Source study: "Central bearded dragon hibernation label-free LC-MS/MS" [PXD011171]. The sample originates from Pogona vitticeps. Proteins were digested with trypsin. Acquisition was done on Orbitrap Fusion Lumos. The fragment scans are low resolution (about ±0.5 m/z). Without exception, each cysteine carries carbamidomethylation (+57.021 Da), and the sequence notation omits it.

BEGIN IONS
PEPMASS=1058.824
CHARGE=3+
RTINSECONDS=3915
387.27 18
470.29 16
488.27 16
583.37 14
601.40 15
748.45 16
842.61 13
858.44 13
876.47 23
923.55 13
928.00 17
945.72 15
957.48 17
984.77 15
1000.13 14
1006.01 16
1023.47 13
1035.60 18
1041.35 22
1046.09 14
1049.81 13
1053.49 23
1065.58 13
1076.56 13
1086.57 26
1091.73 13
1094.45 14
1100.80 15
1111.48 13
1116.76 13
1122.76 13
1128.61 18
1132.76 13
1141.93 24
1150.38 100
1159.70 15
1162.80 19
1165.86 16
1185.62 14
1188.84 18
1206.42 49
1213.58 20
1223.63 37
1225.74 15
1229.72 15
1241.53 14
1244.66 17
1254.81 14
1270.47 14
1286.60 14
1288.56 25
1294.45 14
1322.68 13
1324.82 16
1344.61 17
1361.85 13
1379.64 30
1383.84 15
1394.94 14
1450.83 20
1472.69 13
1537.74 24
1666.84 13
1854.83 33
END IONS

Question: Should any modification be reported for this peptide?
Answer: No reportable modification.

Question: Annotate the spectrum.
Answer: y8 = 957.48, y9 +E = 1086.57, y10 +H = 1223.63, y11 +V = 1322.68, y12 +G = 1379.64, y13 +A = 1450.83, y14 +S = 1537.74, y15 +E = 1666.84, y17 +GM = 1854.83, y17++ = 928.00, y18++ +I = 984.77, y21++ +PSF = 1150.38, y24++ +LFQ = 1344.61, y25++ +T = 1394.94, b3 +CPE = 387.27, b4 +T = 488.27, b5 +L = 601.40, b6 +F = 748.45, b7 +Q = 876.47, b5-H2O = 583.37, b7-H2O = 858.44, b25-H2O++ = 1383.84, b4-H2O or y8-H2O++ = 470.29

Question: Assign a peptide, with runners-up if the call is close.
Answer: CPETLFQPSFIGMESAGVHETTYNSIMK 99%

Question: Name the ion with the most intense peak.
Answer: Peak at m/z 1150.38, assigned y21++: the last 21 residues (PSFIGMESAGVHETTYNSIMK), charge 2+.